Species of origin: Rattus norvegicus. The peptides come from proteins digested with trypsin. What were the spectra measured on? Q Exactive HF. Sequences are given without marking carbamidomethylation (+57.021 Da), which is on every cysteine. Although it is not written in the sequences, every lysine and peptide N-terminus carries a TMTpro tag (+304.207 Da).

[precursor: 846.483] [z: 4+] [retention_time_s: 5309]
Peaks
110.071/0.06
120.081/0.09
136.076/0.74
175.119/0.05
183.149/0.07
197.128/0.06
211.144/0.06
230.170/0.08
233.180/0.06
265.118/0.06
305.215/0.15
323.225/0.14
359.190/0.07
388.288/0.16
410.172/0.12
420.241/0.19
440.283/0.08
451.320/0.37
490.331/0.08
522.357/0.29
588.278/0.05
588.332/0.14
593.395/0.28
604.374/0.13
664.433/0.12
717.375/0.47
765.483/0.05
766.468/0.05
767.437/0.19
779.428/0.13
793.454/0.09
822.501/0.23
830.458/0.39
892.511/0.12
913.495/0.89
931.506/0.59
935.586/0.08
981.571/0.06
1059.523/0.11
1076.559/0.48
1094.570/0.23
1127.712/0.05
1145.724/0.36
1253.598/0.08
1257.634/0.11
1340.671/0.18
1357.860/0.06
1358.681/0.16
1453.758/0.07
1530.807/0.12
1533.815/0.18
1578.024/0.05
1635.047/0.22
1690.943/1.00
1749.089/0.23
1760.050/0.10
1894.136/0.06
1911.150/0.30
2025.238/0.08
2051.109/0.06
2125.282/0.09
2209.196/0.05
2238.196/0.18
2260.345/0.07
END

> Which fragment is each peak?
y1 = 451.320 | y2 = 522.357 | y3 = 593.395 | y4 = 664.433 | y5 = 765.483 | y6 = 822.501 | y7 = 935.586 | y9 = 1145.724 | y10 = 1578.024 | y11 = 1635.047 | y12 = 1749.089 | y14 = 2025.238 | b1 = 420.241 | b3 = 588.332 | b4 = 717.375 | b5 = 830.458 | b6 = 931.506 | b7 = 1094.570 | b8 = 1257.634 | b9 = 1358.681 | b14 = 2238.196 | y9-H2O = 1127.712 | y13-H2O = 1894.136 | b6-H2O = 913.495 | b7-H2O = 1076.559 | b9-H2O = 1340.671 | b10-H2O = 1453.758 | int. PL-CO = 183.149 | int. PL = 211.144 | int. TY = 265.118 | int. GK = 490.331 | int. NGK = 604.374 | int. YNGK = 767.437 | imm. Y = 136.076 | intact tag = 305.215

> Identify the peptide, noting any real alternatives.
DPAELTYYTLYNGKPLLGTAAAK
P(correct): 0.99
Close rivals: none in contention